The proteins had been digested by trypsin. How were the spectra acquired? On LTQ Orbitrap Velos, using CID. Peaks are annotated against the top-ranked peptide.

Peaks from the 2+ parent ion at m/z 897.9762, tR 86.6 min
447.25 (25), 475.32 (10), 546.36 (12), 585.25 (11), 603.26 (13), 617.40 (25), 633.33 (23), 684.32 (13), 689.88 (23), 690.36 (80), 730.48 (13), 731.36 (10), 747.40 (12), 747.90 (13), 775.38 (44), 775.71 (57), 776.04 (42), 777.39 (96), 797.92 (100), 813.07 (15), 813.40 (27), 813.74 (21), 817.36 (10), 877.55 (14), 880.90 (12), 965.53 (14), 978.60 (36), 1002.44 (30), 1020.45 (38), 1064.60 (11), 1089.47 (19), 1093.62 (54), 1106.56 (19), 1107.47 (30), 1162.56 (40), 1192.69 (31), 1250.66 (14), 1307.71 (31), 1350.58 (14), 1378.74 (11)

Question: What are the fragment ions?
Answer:
y4: 475.32
y5: 546.36
y6: 617.40
y7: 730.48
y8: 877.55
y9: 978.60
y10: 1093.62
y11: 1192.69
y12: 1307.71
y13 2+: 689.88
y14 2+: 747.40
y15 2+: 797.92
b6: 603.26
b8: 817.36
b6-H2O: 585.25
b7-H2O: 684.32
y14 2+ isotope: 747.90

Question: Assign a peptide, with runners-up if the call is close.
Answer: TVTDADVDTFIAALSKK - almost certain

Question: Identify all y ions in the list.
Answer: y4, y5, y6, y7, y8, y9, y10, y11, y12, y13, y14 and y15.

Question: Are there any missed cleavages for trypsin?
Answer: 1, after K16.